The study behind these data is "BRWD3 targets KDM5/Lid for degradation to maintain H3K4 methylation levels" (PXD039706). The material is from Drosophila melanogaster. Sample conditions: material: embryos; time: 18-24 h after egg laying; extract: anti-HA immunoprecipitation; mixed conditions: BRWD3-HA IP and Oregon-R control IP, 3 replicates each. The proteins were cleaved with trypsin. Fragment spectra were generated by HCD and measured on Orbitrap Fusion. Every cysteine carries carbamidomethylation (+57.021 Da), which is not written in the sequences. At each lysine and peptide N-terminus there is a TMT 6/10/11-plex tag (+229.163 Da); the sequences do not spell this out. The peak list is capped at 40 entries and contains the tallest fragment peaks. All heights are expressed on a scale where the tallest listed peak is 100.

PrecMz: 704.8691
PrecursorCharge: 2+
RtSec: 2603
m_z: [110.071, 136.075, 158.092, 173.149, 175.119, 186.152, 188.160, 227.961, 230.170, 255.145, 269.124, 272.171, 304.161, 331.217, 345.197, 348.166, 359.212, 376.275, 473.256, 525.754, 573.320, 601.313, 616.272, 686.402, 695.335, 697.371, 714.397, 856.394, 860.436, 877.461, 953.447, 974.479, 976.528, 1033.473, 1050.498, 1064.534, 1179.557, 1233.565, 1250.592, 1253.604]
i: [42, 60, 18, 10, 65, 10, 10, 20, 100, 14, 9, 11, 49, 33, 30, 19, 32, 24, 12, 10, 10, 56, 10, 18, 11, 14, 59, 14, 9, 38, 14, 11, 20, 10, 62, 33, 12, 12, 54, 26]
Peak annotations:
* 136.075 = imm(Y)
* 158.092 = y1-NH3
* 175.119 = y1
* 230.170 = whole tag
* 304.161 = y2
* 345.197 = b1
* 473.256 = b2
* 573.320 = a3
* 601.313 = b3
* 686.402 = a4
* 695.335 = y5
* 697.371 = b4-NH3
* 714.397 = b4
* 860.436 = b5-NH3
* 877.461 = b5
* 976.528 = b6
* 1064.534 = y8
Best hit: DQQIYVEER (confidence 99%)
Formula: C58[13C]4H98N15[15N]O21 | Calculated monoisotopic mass: 1407.7197 Da | Precursor error: +2.8 ppm | Explained intensity: 56% | Cleavages seen: 8 of 8 | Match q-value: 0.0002 | From protein: Mitochondrial transcription factor A, isoform B (TFAM, Q86BR8) | Protein positions: 134-142 | Species: Drosophila melanogaster | Precursor neutral mass: 1407.724 Da